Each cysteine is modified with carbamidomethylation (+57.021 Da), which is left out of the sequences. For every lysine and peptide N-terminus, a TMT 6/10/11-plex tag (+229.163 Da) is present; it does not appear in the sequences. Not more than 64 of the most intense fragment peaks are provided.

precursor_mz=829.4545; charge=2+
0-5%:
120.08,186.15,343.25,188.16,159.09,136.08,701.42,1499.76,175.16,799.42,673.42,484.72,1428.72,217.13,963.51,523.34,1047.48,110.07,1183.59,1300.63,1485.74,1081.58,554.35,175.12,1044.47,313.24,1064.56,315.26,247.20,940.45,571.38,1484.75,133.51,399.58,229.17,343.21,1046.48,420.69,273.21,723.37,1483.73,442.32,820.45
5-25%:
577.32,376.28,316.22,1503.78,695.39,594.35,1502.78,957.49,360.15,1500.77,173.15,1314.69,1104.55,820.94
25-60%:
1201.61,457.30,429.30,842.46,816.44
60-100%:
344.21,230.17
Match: NLPFDFTW[Dioxidation]K - 90%
Precursor mass error: +1.6 ppm
Intensity explained: 81%
Bond coverage: 8 of 8
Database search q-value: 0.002
Organism: Rattus norvegicus
Neutral mass: 1656.894 Da
Ions assigned: b1+ 344.21; whole tag 230.17; y7+ 1201.61; b2+ 457.30; a2+ 429.30; y4+ 842.46; b5+ 816.44; y2-NH3+ 577.32; y1+ 376.28; a1+ 316.22; y3+ 695.39; y2+ 594.35; y5+ 957.49; int PFD 360.15; y8+ 1314.69; y6+ 1104.55; precursor-NH3++ 820.94; F immonium 120.08; W immonium 159.09; b4+ 701.42; b5-NH3+ 799.42; a4+ 673.42; b6+ 963.51; y7-H2O+ 1183.59; b3+ 554.35; b7+ 1064.56; y5-NH3+ 940.45; precursor-H2O++ 820.45

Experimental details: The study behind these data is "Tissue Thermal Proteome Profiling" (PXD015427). Taxon: Rattus norvegicus. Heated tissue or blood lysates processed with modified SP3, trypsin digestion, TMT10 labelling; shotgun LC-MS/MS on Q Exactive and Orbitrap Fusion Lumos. Proteins were cut into peptides with trypsin. Fragmentation mode: HCD.